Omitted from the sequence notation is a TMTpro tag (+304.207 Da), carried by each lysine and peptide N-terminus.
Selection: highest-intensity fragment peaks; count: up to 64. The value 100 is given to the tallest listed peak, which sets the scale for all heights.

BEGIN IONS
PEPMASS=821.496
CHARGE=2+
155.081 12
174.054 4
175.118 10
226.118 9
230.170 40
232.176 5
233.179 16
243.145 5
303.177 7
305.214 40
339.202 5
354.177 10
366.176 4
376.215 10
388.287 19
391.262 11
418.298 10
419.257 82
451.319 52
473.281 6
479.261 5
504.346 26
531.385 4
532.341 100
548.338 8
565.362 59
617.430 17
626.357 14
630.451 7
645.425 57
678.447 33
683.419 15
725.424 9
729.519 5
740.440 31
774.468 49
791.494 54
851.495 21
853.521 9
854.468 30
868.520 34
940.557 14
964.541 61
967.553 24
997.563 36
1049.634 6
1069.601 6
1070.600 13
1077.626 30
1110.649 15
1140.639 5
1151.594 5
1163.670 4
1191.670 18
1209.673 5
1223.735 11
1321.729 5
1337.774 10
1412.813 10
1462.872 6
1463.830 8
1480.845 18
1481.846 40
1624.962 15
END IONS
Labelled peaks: 451.319 is y1 +K; 565.362 is y2 +N; 678.447 is y3 +L; 868.520 is y4 +W[+3.9949]; 997.563 is y5 +E; 1110.649 is y6 +I; 1223.735 is y7 +L; 419.257 is b1 +N; 532.341 is b2 +L; 645.425 is b3 +I; 774.468 is b4 +E; 964.541 is b5 +W[+3.9949]; 1077.626 is b6 +L; 1191.670 is b7 +N; 548.338 is y2-NH3; 851.495 is y4-NH3; 391.262 is a1; 504.346 is a2; 617.430 is a3; 1049.634 is a6; 1163.670 is a7; 305.214 is intact tag
Candidates, best first:
- NLIEW[+3.9949]LNK, 0.90
Modified residues: oxidation to kynurenine on W5; Chemical formula: C63[13C]14H126N14[15N]4O20; Intensity explained: 59%; Protein: Carboxymethylenebutenolidase homolog (Cmbl, Q8R1G2); Species: Mus musculus; Measured neutral mass: 1640.977 Da

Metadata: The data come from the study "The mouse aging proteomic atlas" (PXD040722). Sample: Mus musculus. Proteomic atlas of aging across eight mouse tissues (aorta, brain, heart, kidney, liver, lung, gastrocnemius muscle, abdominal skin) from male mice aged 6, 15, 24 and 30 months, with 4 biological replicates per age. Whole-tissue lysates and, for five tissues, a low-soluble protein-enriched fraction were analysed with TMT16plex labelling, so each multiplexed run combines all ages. Sample conditions: strain: C57BL/6J; genotype: wild type; mixed in run: ages 6, 15, 24 and 30 months. For digestion, trypsin was used. The spectra were recorded on Orbitrap Fusion Lumos.